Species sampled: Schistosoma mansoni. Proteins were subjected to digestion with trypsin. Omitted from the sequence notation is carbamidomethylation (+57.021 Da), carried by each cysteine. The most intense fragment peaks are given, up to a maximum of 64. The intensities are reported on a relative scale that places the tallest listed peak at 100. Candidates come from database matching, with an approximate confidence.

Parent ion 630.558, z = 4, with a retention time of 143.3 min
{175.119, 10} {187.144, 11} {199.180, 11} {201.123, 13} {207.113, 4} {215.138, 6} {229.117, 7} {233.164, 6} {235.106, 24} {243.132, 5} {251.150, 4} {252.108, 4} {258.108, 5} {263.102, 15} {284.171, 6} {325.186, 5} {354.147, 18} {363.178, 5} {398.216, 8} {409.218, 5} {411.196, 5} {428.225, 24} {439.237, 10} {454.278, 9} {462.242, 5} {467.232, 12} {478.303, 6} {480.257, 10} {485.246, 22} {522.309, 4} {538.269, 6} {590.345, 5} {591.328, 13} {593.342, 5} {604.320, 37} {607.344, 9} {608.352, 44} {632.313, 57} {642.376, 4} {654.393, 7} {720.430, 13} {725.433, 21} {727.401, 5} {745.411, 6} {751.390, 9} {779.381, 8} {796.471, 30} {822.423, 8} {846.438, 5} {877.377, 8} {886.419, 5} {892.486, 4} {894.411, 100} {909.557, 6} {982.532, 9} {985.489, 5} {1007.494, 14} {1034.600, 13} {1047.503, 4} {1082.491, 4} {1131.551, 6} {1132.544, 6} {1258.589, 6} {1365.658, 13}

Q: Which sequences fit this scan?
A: RVGDGFFDLFSEQEFHPINHK
Confidence in the match: almost certain, 99%

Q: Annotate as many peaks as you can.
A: 894.411 b8, 632.313 b6, 608.352 y5, 604.320 a6, 428.225 b4, 235.106 int. FS, 485.246 b5, 263.102 int. FD, 1007.494 b9, 591.328 y5-NH3, 201.123 int. DL-CO, 1365.658 y11, 467.232 b5-H2O, 751.390 a7, 779.381 b7, 877.377 b8-NH3, 398.216 y3, 229.117 int. DL, 745.411 y6, 284.171 y2, 258.108 int. EQ, 462.242 int. HPIN, 325.186 int. PIN, 411.196 b4-NH3, 207.113 int. FS-CO, 892.486 y7, 252.108 int. NH

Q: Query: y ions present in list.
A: y2, y3, y5, y6, y7 and y11.